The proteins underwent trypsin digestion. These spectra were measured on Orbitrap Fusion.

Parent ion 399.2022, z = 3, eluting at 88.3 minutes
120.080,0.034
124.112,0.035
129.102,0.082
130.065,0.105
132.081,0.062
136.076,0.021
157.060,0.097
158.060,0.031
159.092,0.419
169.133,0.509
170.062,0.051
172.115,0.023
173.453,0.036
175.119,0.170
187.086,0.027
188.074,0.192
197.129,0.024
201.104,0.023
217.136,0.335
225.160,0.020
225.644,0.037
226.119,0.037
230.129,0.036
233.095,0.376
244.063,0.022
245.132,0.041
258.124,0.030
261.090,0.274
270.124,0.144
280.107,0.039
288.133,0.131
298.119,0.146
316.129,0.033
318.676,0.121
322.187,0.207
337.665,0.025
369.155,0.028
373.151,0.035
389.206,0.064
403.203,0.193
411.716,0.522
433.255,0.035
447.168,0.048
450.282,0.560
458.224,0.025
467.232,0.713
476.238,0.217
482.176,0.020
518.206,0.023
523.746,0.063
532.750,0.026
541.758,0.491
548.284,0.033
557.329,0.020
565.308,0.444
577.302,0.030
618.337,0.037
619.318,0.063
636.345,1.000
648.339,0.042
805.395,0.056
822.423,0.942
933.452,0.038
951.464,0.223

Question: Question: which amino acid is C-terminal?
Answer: R, arginine.

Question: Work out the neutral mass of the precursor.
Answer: 1194.585 Da [(m/z − 1.00728) × 3].

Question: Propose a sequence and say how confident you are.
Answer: IMEWADKFR (0.99)

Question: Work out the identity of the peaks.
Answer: y1 175.119, y2 322.187, y3 450.282, y3^2+ 225.644, y4 565.308, y5 636.345, y5^2+ 318.676, y6 822.423, y6^2+ 411.716, y7 951.464, y7^2+ 476.238, y8^2+ 541.758, b2 245.132, y3-17 433.255, y4-17 548.284, y5-18 618.337, y5-17 619.318, y6-17 805.395, y6-17^2+ 403.203, y7-18 933.452, y7-18^2+ 467.232, y8-18^2+ 532.750, a2 217.136, WA-28 internal 230.129, ME-28 internal 233.095, WA internal 258.124, ME internal 261.090, EW-28 internal 288.133, EW-18 internal 298.119, EW internal 316.129, WAD internal 373.151, MEW internal 447.168, MEWA internal 518.206, F immonium 120.080, W immonium 159.092

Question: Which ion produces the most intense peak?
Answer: The peak at m/z 636.345 is the ion y5, which here means the last 5 residues (ADKFR), charge 1+.